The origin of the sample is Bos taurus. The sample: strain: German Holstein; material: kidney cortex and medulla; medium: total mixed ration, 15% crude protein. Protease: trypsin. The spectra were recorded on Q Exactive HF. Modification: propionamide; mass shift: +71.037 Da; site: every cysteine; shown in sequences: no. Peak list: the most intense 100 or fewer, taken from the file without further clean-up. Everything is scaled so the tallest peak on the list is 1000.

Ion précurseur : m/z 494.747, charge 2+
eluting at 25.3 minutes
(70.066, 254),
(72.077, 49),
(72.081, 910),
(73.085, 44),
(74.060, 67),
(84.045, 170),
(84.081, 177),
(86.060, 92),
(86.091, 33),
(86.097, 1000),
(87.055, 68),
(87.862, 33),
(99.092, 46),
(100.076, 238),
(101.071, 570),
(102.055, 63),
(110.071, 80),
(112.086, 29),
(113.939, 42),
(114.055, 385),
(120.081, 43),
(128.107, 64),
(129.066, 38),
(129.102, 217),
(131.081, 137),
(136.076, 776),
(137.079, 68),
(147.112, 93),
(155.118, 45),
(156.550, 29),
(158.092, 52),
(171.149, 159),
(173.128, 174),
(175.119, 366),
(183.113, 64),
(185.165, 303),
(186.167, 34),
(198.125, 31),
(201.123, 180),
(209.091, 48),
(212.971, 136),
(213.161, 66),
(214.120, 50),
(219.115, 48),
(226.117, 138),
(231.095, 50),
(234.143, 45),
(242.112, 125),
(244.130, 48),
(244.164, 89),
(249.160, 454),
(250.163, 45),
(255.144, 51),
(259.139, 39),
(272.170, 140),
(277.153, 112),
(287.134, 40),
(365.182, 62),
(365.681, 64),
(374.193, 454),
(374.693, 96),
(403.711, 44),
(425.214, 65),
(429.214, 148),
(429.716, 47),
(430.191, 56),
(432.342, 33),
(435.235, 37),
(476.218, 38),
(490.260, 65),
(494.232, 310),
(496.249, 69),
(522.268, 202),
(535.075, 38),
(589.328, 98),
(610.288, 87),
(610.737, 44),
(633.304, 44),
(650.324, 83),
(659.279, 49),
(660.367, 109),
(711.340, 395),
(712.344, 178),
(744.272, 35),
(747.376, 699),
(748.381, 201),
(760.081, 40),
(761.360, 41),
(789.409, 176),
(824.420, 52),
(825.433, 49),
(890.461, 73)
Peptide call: (ac)-AQPQSYPR
Match confidence: 99%
Close rivals: -
Mods: acetylation on the N-terminus; Theoretical neutral mass: 987.4774 Da; Intensity explained: 40%; Backbone bonds with an ion: 7 of 7; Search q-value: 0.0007; Residues whose order the peaks leave open: none
Assignments: y1 +R 175.119, y2 +P 272.170, y3 +Y 435.235, y4 +S 522.268, y5 +Q 650.324, y6 +P 747.376, y6^2+ 374.193, b1 +(ac)-A 114.055, b2 +Q 242.112, y1-NH3 158.092, y2-NH3 255.144, y5-NH3 633.304, y6-H2O^2+ 365.182, y6-NH3^2+ 365.681, y7-H2O^2+ 429.214, a1 86.060, a2 214.120, P immonium 70.066, Q-NH3 immonium 84.045, Q immonium 101.071, R-NH3 immonium 112.086, Y immonium 136.076, Y immonium isotope 137.079, y6^2+ isotope 374.693, y7-H2O^2+ isotope 429.716, y6 isotope 748.381
Probably co-isolated: VTEAVDVTR/2 at m/z 495.27, with b2 201.123, y4 490.260, y5 589.328, y6 660.367, y7 789.409, y8 890.461